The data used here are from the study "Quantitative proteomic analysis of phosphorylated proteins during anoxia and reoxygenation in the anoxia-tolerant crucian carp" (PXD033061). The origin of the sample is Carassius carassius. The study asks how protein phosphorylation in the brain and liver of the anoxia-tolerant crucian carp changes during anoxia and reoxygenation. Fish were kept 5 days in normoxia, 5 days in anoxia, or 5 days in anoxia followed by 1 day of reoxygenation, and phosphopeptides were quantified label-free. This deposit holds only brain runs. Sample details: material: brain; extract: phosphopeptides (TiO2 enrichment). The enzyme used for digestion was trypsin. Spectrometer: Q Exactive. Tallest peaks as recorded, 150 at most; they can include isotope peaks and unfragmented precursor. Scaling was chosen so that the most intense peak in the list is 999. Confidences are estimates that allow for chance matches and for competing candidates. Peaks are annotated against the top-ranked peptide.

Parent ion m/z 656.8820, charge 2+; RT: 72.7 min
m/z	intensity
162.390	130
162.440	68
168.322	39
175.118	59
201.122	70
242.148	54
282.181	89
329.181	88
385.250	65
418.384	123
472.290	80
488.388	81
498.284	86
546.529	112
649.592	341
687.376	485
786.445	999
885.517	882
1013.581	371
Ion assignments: y1 175.12 | SL internal 201.12 | LQ internal 242.15 | b3-H2O 282.18 | SLQ internal 329.18 | y3 385.25 | y4 472.29 | y9-H2O^2+ 498.28 | y6 687.38 | y7 786.45 | y8 885.52 | y9 1013.58
ID: VSLQVVSQSPIR
Confidence: 99%
Other candidates: n/a
Monoisotopic mass: 1311.7510 Da
Mass error: -1.2 ppm
Explained intensity: 79%
Bonds covered: 7 of 11
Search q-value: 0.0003
Measured neutral mass: 1311.749 Da
Order not shown by the fragments: V1-L3, S7-Q8, P10-I11